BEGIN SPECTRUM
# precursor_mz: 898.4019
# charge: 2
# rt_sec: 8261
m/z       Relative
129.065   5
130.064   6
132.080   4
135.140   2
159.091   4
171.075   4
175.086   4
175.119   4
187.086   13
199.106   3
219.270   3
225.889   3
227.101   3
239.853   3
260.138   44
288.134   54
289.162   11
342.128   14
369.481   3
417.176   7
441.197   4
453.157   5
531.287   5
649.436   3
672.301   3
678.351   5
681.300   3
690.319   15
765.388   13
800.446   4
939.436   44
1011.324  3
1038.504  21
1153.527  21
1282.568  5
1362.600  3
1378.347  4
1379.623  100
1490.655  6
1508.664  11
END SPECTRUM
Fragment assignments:
ion	m/z
immonium W	159.09
y1	175.12
internal-EP-CO	199.11
internal-EP	227.10
a2	260.14
b2	288.13
y2	289.16
internal-PED	342.13
b3	417.18
internal-PEDV	441.20
y4	531.29
y5	678.35
y11++	690.32
y6	765.39
y7	939.44
y8	1038.50
y9	1153.53
y10	1282.57
y11-NH3	1362.60
y11	1379.62
y12-H2O	1490.66
y12	1508.66
Top hit: TWEPEDVC[+71.0371]SFLENR
Confidence: fairly confident
Mods: propionamide on C8; Elemental formula: C78H114N20O27S; Monoisotopic mass: 1794.7883 Da; Matched intensity: 84%; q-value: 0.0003; From protein: Deoxynucleoside triphosphate triphosphohydrolase SAMHD1 (Samhd1, Q60710); Taxon: Mus musculus; Precursor neutral mass: 1794.789 Da

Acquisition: Origin (species): Mus musculus. Sample conditions: strain: Pkd1 flox/flox; Pax8rtTA; TetOCre; material: primary kidney cell culture; extract: anti-Anks3 immunoprecipitate, 75 kDa gel band. The sample was digested using trypsin. Recorded on Q Exactive Plus.